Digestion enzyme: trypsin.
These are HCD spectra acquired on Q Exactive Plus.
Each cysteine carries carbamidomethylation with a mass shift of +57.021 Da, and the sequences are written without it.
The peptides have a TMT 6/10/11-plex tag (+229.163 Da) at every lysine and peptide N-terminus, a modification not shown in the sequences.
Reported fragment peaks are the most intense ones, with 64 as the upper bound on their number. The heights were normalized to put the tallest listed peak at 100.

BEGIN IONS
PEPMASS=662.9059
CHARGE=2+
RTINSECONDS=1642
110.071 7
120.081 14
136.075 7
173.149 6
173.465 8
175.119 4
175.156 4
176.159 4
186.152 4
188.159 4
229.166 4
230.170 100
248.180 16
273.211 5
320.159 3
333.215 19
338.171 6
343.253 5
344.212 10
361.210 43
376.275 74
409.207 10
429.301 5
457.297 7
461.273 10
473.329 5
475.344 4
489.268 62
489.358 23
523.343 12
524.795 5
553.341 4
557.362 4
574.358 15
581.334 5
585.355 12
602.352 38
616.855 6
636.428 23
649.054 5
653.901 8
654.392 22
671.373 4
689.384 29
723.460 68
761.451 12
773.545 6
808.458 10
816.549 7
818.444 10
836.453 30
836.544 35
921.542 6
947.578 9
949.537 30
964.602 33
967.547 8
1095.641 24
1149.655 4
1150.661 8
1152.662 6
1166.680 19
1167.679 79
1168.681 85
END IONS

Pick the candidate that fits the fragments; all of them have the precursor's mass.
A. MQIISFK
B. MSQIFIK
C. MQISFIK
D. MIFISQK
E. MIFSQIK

Answer C: MQISFIK.

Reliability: 0.99
Labelled peaks: 120.081: Imm-F, 230.170: cleaved tag, 333.215: a1, 361.210: b1, 376.275: y1, 461.273: a2, 489.268: b2, 489.358: y2, 574.358: a3, 602.352: b3, 636.428: y3, 653.901: parent-H2O++, 654.392: parent-NH3++, 671.373: b4-H2O, 689.384: b4, 723.460: y4, 808.458: a5, 818.444: b5-H2O, 836.453: b5, 836.544: y5, 921.542: a6, 947.578: y6-NH3, 949.537: b6, 964.602: y6